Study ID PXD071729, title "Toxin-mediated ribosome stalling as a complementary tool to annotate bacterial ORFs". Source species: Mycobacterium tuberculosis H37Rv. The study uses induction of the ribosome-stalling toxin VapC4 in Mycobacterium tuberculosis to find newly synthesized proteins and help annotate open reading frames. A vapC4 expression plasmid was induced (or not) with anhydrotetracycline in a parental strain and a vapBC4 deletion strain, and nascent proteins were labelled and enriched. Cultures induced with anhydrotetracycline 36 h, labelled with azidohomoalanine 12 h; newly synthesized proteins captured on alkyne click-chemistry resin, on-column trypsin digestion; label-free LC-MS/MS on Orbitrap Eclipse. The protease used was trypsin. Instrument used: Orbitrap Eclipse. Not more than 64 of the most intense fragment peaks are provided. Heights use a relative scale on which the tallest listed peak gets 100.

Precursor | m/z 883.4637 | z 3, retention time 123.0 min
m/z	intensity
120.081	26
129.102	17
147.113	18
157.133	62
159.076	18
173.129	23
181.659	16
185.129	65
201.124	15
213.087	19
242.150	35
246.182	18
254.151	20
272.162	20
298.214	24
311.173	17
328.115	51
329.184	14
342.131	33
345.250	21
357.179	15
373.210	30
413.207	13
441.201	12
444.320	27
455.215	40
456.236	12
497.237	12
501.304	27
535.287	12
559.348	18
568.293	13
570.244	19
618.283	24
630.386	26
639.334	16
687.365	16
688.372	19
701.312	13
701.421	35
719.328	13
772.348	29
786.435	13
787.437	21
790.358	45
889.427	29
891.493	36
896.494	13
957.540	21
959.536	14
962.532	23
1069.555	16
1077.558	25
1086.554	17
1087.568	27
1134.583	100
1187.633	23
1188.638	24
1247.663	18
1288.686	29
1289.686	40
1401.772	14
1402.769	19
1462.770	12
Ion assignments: y1 +K (147.11), y2 +V (246.18), y3 +V (345.25), y3 2+ (173.13), y4 +V (444.32), y5 +D (559.35), y6 +A (630.39), y7 +A (701.42), y8 +W[Trp->Kynurenin] (891.49), y9 +A (962.53), y10 +D (1077.56), y11 +G (1134.58), y12 +I (1247.66), y15 +GAS (1462.77), b2 +AL (185.13), b3 +L (298.21), b6 +PDE (639.33), b10 (1087.57), y1-H2O (129.10), b10-H2O (1069.56), a2 (157.13), int TAV-H2O (254.15), int TAV (272.16), int TAVG (329.18), int PDE (342.13), int IGDA (357.18), int LPDE (455.22), int PDELYT (719.33)
Sequence: ALLPDELYTAVGASIGDAW[Trp->Kynurenin]AADVVVK
Certainty: 0.90
Formula: C120H190N28O39
Share of listed intensity explained: 50%
Bond coverage: 17 of 25
From protein: NAD(P) transhydrogenase subunit alpha part 1 (pntAa, P96832)
Protein's organism: Mycobacterium tuberculosis
Neutral mass: 2647.369 Da